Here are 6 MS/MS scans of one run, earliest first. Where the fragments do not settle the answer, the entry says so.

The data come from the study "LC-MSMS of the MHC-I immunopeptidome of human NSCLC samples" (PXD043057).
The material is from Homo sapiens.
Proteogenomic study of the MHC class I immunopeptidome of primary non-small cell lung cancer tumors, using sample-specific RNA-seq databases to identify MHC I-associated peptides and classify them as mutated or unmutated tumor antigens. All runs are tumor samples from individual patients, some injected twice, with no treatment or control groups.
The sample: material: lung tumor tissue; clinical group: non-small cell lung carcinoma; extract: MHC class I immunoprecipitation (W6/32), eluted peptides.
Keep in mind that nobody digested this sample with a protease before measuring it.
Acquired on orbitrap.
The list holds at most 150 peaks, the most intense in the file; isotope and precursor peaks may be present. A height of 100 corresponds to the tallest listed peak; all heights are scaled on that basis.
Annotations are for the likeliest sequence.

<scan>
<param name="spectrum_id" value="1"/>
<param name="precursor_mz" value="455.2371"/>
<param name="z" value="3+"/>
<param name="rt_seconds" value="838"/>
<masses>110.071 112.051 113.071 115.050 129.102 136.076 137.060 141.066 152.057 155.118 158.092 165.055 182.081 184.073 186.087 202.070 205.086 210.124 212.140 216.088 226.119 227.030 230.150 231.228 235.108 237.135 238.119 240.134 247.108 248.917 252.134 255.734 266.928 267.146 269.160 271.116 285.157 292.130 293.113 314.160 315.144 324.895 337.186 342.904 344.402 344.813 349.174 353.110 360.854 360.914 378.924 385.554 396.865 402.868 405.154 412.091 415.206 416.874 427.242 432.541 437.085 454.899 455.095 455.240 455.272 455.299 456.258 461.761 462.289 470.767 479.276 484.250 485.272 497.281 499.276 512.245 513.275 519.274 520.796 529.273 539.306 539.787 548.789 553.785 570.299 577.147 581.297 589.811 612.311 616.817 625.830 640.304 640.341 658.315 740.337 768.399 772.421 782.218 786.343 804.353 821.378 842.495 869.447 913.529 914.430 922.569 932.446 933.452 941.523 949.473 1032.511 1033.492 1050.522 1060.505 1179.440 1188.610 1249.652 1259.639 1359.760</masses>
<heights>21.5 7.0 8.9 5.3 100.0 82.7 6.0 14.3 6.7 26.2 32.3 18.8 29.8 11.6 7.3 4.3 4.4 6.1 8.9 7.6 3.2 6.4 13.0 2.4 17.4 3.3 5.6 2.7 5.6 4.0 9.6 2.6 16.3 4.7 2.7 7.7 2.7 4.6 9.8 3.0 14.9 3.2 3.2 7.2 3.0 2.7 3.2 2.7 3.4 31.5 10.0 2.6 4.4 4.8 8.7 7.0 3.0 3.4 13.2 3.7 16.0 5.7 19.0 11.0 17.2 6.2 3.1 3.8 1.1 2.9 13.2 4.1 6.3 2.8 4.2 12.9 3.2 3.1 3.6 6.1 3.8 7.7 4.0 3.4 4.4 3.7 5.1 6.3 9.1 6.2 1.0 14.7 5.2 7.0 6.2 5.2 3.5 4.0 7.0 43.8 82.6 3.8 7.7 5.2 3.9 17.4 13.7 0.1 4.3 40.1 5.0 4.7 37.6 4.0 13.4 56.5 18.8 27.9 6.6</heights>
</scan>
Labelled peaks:
182.081,y1
821.378,y6
949.473,y7
1050.522,y8
589.811,y9++
1249.652,y10
186.087,b2
292.130,y2-H2O
293.113,y2-NH3
804.353,y6-NH3
932.446,y7-NH3
1032.511,y8-H2O
1033.492,y8-NH3
581.297,y9-NH3++
616.817,y10-NH3++
519.274,b9-NH3++
158.092,a2
455.240,p+++
455.299,KTKP internal
512.245,PREE internal
640.304,PREEQ internal
136.076,imm(Y)
933.452,y7-NH3 isotope
Shortlist:
#1 NAKTKPREEQY 0.99
Intensity explained: 36%
Neutral mass: 1362.689 Da

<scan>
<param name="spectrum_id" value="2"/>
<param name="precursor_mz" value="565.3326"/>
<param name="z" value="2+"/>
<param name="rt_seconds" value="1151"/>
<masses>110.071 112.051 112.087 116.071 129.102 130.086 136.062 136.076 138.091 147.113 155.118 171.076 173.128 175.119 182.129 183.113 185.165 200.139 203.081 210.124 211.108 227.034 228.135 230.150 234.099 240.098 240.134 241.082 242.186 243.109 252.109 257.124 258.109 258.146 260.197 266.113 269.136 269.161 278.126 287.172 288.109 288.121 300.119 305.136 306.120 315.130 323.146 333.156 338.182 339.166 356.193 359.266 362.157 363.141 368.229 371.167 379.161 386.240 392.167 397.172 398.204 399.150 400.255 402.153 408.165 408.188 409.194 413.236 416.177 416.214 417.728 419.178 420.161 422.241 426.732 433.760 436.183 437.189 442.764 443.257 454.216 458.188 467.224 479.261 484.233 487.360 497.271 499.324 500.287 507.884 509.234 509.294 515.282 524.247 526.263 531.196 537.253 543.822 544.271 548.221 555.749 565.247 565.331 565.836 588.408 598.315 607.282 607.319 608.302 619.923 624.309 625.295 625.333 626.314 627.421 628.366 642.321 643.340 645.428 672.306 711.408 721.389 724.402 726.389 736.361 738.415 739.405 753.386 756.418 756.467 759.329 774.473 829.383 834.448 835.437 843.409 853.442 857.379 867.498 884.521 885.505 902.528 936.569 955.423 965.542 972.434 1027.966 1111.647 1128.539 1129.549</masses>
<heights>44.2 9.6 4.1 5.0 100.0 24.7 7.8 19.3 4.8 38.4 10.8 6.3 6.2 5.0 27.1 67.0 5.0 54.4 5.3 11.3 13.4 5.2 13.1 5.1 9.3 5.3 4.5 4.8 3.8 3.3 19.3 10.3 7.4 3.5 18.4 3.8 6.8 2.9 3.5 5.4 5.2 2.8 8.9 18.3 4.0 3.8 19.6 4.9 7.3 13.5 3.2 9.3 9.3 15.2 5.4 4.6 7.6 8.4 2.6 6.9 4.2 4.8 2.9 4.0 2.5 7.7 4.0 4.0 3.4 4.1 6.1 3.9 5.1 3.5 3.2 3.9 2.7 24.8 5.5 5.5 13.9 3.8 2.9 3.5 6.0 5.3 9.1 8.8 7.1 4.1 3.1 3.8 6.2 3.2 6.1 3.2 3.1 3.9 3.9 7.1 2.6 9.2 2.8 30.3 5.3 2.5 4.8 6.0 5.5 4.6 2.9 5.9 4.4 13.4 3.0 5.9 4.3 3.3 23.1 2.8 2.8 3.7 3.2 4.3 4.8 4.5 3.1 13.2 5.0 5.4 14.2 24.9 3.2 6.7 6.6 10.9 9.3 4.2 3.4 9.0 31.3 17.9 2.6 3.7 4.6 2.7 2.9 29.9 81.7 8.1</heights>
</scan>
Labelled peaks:
147.113,y1
260.197,y2
359.266,y3
487.360,y4
588.408,y5
645.428,y6
774.473,y7
902.528,y8
228.135,b2
356.193,b3
129.102,y1-H2O
130.086,y1-NH3
242.186,y2-H2O
627.421,y6-H2O
756.467,y7-H2O
884.521,y8-H2O
885.505,y8-NH3
442.764,y8-H2O++
443.257,y8-NH3++
210.124,b2-H2O
211.108,b2-NH3
338.182,b3-H2O
339.166,b3-NH3
467.224,b4-H2O
524.247,b5-H2O
625.295,b6-H2O
753.386,b7-H2O
853.442,b8-NH3
426.732,b8-H2O++
965.542,b9-H2O
200.139,a2
565.331,p++
269.161,GTK-H2O internal
287.172,GTK internal
288.121,EGT internal
315.130,QEG internal
386.240,GTKV internal
416.177,QEGT internal
416.214,EGTK internal
Shortlist:
#1 QVQEGTKVLK 0.99
Intensity explained: 36%
Taxon: Homo sapiens
Neutral mass: 1128.651 Da

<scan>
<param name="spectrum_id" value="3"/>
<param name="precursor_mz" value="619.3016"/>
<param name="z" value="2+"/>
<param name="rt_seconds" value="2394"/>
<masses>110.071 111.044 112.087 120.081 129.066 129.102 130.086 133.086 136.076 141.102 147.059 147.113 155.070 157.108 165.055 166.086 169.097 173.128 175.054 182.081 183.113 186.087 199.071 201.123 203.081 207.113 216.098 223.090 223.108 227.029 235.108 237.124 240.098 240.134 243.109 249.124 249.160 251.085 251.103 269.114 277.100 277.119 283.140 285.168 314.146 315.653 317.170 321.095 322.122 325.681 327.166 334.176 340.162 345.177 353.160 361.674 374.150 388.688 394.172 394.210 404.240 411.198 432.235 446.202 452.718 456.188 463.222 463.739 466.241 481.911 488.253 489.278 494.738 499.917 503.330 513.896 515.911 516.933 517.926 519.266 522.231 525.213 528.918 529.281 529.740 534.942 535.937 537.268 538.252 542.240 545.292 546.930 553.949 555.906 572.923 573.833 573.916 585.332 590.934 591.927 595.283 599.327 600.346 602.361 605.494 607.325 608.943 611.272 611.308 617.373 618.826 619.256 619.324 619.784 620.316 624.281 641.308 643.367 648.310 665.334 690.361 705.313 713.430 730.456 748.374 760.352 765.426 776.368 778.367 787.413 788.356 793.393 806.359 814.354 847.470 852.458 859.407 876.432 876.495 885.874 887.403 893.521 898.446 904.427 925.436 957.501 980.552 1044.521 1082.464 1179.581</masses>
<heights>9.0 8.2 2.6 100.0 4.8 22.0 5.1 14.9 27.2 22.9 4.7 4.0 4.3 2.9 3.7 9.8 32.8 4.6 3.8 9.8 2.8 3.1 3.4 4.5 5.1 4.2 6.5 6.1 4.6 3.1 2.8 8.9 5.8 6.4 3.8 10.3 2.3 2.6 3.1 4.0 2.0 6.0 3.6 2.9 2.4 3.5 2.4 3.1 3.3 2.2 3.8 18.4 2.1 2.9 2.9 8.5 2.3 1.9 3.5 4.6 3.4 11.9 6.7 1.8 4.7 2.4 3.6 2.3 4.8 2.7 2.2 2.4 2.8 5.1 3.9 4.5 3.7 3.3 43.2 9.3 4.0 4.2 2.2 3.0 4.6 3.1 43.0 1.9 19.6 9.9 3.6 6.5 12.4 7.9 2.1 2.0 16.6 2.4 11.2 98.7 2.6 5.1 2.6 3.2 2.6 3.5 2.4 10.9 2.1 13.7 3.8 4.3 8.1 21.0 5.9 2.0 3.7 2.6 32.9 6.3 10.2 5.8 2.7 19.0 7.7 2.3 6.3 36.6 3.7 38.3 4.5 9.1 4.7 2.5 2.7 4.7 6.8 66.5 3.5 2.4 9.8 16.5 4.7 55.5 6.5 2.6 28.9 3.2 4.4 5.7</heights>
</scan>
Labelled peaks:
166.086,y1
237.124,y2
334.176,y3
285.168,b2
432.235,b3
519.266,b4
648.310,b5
776.368,b6
388.688,b6++
904.427,b7
452.718,b7++
788.356,y7-H2O
315.653,b5-H2O++
887.403,b7-NH3
404.240,a3
620.316,a5
748.374,a6
876.432,a7
112.087,imm(R-NH3)
120.081,imm(F)
Shortlist:
#1 RQFSEQQPAF 0.99
Intensity explained: 29%
Taxon: Homo sapiens
Neutral mass: 1236.589 Da

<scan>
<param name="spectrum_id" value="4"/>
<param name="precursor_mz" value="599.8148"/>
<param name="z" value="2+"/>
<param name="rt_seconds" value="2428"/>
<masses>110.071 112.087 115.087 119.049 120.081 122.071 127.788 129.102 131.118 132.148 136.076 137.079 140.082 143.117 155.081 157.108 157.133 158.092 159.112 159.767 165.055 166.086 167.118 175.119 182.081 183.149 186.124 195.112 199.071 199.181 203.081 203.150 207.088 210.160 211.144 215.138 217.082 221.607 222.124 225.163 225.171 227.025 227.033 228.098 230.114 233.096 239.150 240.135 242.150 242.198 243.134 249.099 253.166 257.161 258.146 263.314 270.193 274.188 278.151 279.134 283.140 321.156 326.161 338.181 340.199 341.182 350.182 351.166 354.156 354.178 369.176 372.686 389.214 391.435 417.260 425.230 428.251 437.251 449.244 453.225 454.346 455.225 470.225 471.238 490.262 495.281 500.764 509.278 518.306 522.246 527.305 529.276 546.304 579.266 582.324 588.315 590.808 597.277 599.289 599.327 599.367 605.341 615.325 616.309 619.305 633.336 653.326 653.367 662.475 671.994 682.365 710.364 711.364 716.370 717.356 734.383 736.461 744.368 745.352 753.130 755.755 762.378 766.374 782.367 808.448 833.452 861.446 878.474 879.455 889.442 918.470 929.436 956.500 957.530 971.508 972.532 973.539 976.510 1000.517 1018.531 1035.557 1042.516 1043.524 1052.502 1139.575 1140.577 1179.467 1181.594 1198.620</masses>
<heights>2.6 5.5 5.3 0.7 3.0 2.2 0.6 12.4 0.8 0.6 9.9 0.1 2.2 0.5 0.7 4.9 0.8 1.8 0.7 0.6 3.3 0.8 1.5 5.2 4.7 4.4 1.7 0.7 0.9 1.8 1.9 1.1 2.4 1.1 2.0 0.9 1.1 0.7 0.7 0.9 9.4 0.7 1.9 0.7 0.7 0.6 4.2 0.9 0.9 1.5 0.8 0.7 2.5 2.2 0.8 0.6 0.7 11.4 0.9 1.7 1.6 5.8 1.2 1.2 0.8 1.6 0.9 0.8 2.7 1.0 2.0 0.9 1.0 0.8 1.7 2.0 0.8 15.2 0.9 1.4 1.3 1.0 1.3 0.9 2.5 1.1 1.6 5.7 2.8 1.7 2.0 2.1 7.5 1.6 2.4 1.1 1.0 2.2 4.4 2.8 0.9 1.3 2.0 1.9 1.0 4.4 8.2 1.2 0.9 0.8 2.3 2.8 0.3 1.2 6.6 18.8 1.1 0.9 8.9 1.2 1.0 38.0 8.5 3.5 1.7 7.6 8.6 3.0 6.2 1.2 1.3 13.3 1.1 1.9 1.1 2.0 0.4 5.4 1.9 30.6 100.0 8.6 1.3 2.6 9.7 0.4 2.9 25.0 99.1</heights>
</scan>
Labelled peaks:
182.081,y1
338.181,y2
437.251,y3
653.326,y5
782.367,y6
929.436,y7
1042.516,y8
270.193,b2
417.260,b3
546.304,b4
633.336,b5
762.378,b6
861.446,b7
509.278,b8++
321.156,y2-NH3
253.166,b2-NH3
529.276,b4-NH3
615.325,b5-H2O
616.309,b5-NH3
744.368,b6-H2O
745.352,b6-NH3
372.686,b6-H2O++
1000.517,b8-NH3
500.764,b8-NH3++
242.198,a2
518.306,a4
605.341,a5
734.383,a6
833.452,a7
590.808,p-H2O++
1198.620,p
112.087,imm(R-NH3)
120.081,imm(F)
136.076,imm(Y)
137.079,imm(Y) isotope
1043.524,y8 isotope
Shortlist:
#1 RIFESEVRY 0.99
Intensity explained: 44%
Taxon: Homo sapiens
Neutral mass: 1197.615 Da

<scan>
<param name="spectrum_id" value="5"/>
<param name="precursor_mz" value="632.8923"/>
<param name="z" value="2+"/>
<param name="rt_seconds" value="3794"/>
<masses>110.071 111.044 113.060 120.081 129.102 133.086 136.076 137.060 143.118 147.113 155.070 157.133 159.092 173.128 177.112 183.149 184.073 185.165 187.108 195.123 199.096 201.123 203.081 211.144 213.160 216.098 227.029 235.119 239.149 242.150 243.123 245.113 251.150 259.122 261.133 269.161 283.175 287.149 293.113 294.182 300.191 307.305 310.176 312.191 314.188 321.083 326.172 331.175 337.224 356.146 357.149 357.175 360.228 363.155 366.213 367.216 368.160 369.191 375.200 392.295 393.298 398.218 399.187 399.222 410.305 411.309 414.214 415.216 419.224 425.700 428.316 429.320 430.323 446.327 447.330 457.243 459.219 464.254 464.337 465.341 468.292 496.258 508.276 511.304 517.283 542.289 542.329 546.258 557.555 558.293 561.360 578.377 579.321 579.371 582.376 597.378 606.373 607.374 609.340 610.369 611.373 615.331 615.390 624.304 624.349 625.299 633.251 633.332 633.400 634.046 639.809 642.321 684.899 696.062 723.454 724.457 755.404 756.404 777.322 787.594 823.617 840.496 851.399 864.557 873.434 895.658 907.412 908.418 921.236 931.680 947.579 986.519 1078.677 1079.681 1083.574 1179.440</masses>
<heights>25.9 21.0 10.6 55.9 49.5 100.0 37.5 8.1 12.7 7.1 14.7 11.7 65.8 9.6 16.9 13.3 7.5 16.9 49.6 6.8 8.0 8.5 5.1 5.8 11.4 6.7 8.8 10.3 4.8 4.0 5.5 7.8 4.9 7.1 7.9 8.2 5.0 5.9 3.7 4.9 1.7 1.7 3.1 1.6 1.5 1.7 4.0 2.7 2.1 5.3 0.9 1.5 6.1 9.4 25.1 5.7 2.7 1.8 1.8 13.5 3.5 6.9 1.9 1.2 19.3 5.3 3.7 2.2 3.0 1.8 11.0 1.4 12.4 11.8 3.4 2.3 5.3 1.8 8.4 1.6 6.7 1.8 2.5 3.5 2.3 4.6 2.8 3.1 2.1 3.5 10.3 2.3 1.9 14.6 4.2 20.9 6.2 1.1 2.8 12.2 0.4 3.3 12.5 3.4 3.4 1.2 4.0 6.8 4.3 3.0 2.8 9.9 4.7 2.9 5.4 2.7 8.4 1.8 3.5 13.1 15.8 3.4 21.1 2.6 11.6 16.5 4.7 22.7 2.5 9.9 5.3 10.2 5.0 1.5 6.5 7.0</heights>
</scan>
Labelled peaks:
187.108,y2
300.191,y3
542.329,y5
213.160,b2
360.228,b3
610.369,b5
723.454,b6
1078.677,b9
947.579,b8-H2O
185.165,a2
582.376,a5
110.071,imm(H)
120.081,imm(F)
611.373,b5 isotope
724.457,b6 isotope
1079.681,b9 isotope
Shortlist:
#1 VLFLHIKNLPA 0.80
#2 none of these 0.20
Neutral mass: 1263.770 Da

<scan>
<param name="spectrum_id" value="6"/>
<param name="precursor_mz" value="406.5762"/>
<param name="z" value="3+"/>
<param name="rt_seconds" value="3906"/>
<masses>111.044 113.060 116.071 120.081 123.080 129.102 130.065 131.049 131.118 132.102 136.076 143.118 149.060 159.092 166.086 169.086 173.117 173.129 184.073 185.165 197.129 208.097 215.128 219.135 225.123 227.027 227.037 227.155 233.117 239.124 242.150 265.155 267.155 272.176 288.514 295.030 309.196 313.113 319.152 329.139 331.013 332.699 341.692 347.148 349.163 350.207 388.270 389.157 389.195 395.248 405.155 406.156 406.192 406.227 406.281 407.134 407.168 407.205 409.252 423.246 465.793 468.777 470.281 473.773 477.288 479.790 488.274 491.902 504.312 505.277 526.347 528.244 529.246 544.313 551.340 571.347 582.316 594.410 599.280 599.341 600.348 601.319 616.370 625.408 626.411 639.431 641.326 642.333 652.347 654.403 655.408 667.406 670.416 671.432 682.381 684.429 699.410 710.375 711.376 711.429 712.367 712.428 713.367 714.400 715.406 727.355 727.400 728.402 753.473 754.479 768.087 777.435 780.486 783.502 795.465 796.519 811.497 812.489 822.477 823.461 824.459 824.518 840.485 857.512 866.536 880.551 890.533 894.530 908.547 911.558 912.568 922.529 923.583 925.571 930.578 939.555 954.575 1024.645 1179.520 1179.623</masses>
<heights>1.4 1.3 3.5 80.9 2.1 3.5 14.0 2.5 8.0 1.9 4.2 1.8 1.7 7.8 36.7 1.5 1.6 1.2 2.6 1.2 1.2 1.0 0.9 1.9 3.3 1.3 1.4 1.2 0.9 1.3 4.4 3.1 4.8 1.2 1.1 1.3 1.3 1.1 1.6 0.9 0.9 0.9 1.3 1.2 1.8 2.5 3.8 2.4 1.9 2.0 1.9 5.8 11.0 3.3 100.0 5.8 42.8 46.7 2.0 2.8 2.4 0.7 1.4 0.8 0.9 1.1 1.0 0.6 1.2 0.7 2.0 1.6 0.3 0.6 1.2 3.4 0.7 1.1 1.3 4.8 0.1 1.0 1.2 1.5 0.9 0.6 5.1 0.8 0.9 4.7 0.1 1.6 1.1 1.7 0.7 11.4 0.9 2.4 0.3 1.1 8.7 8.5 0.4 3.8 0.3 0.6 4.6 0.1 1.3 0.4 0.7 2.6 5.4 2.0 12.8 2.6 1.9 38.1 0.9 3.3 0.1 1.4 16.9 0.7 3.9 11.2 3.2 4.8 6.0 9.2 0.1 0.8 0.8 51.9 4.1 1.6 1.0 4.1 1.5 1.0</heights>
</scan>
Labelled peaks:
166.086,y1
265.155,y2
242.150,b2
526.347,b4
654.403,b5
840.485,b6
477.288,b7++
225.123,b2-NH3
822.477,b6-H2O
823.461,b6-NH3
468.777,b7-NH3++
626.411,a5
812.489,a6
599.341,KRQW internal
120.081,imm(F)
159.092,imm(W)
600.348,KRQW internal isotope
655.408,b5 isotope
824.459,b6-NH3 isotope
Shortlist:
#1 LQKRQWIVF 0.99
Intensity explained: 28%
Taxon: Homo sapiens
Neutral mass: 1216.707 Da